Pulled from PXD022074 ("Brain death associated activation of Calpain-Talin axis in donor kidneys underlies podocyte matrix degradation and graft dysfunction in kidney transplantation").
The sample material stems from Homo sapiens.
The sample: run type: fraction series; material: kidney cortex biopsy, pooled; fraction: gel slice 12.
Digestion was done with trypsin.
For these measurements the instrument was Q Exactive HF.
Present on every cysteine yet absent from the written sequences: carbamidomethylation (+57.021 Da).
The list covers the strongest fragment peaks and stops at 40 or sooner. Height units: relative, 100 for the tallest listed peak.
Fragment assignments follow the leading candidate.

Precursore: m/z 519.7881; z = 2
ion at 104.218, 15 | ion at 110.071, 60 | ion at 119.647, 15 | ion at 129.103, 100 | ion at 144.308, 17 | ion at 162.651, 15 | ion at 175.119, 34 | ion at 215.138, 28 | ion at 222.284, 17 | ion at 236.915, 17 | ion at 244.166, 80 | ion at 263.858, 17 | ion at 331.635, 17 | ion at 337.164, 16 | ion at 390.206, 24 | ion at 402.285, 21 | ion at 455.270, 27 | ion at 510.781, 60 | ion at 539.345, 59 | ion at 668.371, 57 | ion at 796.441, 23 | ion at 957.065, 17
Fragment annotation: 175.119 -> y1 +R, 402.285 -> y3 +VK, 539.345 -> y4 +H, 668.371 -> y5 +E, 796.441 -> y6 +Q, 455.270 -> y7^2+ +L, 390.206 -> y6-NH3^2+, 215.138 -> a2, 510.781 -> parent-H2O^2+, 110.071 -> imm H
Candidates:
1) ELQEHVKR [secure]
PTMs: none | Precursor mass error: -0.1 ppm | Matched intensity: 53% | Cleavages seen: 6 of 7 | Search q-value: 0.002 | Species: Homo sapiens | Neutral mass: 1037.562 Da